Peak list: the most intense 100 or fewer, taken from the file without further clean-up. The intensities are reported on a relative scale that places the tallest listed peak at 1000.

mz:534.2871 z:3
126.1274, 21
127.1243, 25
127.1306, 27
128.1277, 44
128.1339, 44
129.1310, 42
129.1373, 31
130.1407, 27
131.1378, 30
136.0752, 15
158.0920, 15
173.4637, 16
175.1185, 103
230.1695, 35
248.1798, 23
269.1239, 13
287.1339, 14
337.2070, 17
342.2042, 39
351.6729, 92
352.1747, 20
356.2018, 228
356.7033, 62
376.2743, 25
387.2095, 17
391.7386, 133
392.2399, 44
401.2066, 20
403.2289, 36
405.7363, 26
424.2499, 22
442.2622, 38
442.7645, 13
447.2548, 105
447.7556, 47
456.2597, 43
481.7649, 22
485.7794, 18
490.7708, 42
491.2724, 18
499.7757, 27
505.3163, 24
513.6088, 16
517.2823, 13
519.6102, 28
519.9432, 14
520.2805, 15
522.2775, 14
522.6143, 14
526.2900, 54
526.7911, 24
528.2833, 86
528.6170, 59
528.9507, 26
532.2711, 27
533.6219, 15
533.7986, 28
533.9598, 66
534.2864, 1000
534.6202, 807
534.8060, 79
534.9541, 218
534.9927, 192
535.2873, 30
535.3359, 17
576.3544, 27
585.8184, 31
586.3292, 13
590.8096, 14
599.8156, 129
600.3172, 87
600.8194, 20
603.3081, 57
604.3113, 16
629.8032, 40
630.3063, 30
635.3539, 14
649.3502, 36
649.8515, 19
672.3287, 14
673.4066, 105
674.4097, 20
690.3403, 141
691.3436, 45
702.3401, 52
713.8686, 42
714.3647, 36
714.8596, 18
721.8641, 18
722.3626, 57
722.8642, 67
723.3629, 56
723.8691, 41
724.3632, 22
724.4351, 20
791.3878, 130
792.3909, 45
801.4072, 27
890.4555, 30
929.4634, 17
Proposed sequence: (tmt)-LSSH(cam)VTSAEVER, probability 0.90
Calculated monoisotopic mass: 1599.8419 Da
Matched intensity: 72%
Backbone bonds with an ion: 9 of 11
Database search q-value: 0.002
Protein's organism: Chaetomium thermophilum
Residues whose order the peaks leave open: S2-H4
Matched peaks:
mz,ion
175.1185,y1 +R
403.2289,y3 +VE
532.2711,y4 +E
603.3081,y5 +A
690.3403,y6 +S
791.3878,y7 +T
890.4555,y8 +V
629.8032,y11(2+) +SSH(cam)
356.2018,b4(2+)
405.7363,b5(2+) +V
456.2597,b6(2+) +T
499.7757,b7(2+) +S
599.8156,b9(2+) +AE
649.3502,b10(2+) +V
713.8686,b11(2+) +E
158.0920,y1-17
287.1339,y2-17
672.3287,y6-18
447.2548,b6-18(2+)
490.7708,b7-18(2+)
526.2900,b8-18(2+)
590.8096,b9-18(2+)
528.2833,parent-18(3+)
534.2864,parent(3+)
230.1695,tag ion
126.1274,reporter
127.1243,reporter
127.1306,reporter
128.1277,reporter
128.1339,reporter
129.1310,reporter
129.1373,reporter
130.1407,reporter
131.1378,reporter
356.7033,b4(2+)+i
447.7556,b6-18(2+)+i
491.2724,b7-18(2+)+i
526.7911,b8-18(2+)+i
528.6170,parent-18(3+)+i
528.9507,parent-18(3+)+2i
534.6202,parent(3+)+i
534.9541,parent(3+)+2i
535.2873,parent(3+)+3i
600.3172,b9(2+)+i
600.8194,b9(2+)+2i
604.3113,y5+i
630.3063,y11(2+)+i
649.8515,b10(2+)+i
691.3436,y6+i
714.3647,b11(2+)+i
792.3909,y7+i

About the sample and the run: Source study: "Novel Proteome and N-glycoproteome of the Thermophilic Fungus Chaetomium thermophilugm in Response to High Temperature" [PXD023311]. The origin of the sample is Thermochaetoides thermophila. Sample conditions: strain: CGMCC 3.17990; material: mycelium; medium: CCM medium; time: 3 days growth; temperature: 30, 50 and 55 °C mixed in one TMT set; fraction: 9. Digestion: trypsin. The instrument in this experiment was Q Exactive Plus; ions were fragmented by HCD.